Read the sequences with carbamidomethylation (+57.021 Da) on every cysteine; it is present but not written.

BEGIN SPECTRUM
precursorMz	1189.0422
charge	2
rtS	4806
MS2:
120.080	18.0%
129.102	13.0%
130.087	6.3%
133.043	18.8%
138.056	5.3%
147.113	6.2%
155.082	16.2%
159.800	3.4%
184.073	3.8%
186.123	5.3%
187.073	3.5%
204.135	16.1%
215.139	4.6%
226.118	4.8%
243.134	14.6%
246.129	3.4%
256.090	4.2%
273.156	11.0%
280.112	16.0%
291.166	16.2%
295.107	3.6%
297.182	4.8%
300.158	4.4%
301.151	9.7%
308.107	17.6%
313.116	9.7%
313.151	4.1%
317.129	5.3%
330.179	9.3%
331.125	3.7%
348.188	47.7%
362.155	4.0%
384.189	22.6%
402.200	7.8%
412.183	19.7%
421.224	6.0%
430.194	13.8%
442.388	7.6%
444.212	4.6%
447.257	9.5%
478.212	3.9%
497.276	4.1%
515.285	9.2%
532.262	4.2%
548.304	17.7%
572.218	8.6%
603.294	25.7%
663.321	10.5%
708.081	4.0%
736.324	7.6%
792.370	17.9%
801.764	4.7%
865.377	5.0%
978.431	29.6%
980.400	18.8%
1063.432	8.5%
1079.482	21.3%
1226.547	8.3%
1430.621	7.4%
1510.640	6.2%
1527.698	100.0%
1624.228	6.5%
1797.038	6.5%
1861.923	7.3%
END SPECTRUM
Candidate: IEGSGVCFPGFFTGEEDTVGSGK (99%)
Mods: only the fixed ones | Elemental formula: C104H153N25O37S | Precursor error: +5.0 ppm | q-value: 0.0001 | Measured neutral mass: 2376.070 Da | Order not shown by the fragments: I1-E2, S4-G5, V6-F8, G10-F11, G14-E15
Peak assignments:
m/z 147.113: y1
m/z 204.135: y2
m/z 291.166: y3
m/z 348.188: y4
m/z 447.257: y5
m/z 548.304: y6
m/z 663.321: y7
m/z 792.370: y8
m/z 978.431: y10
m/z 1079.482: y11
m/z 1226.547: y12
m/z 1430.621: y14
m/z 1527.698: y15
m/z 243.134: b2
m/z 300.158: b3
m/z 444.212: b5
m/z 129.102: y1-18
m/z 130.087: y1-17
m/z 186.123: y2-18
m/z 273.156: y3-18
m/z 330.179: y4-18
m/z 215.139: a2
m/z 155.082: PG internal
m/z 187.073: EG internal
m/z 280.112: CF-28 internal
m/z 301.151: GSGV internal
m/z 308.107: CF internal
m/z 317.129: GVC internal
m/z 331.125: EGSG internal
m/z 120.080: imm. F
m/z 133.043: imm. C(cam)

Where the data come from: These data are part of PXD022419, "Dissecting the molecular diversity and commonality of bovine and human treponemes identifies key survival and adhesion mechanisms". Conditions of this sample: organism: Treponema sp. T19; material: cell pellet. Cleavage enzyme: trypsin. Data acquired on Q Exactive.